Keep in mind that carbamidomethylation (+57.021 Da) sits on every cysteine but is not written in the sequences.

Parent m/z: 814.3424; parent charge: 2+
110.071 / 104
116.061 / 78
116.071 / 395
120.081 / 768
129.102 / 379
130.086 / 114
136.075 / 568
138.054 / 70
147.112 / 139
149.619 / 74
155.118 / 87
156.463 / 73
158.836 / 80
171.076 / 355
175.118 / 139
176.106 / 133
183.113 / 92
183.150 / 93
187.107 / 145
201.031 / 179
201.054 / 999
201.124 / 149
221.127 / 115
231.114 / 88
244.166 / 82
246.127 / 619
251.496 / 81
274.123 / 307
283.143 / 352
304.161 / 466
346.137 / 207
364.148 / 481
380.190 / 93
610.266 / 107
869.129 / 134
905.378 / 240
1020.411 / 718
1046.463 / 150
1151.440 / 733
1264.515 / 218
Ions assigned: immonium F = 120.081; y9 = 1151.440; y8 = 1020.411; b3 = 364.148; y2 = 304.161; y7 = 905.378; y10 = 1264.515; b3-H2O = 346.137; y1 = 175.118; a2 = 221.127; b2-H2O = 231.114
ID: FTDIMDEEIDDER (firm, 99%)
Formula: C67H102N16O29S | Error: -1.0 ppm | Backbone bonds with an ion: 6 of 12 | Protein match: Obscurin isoform X1 (408830, A0A7M7LMT7) | Residues: 5084-5096 | Taxon: Apis mellifera | Observed mass: 1626.670 Da

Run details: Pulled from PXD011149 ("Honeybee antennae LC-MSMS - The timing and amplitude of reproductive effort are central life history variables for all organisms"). Sample: Apis mellifera. Protease: trypsin. Data were collected on Q Exactive.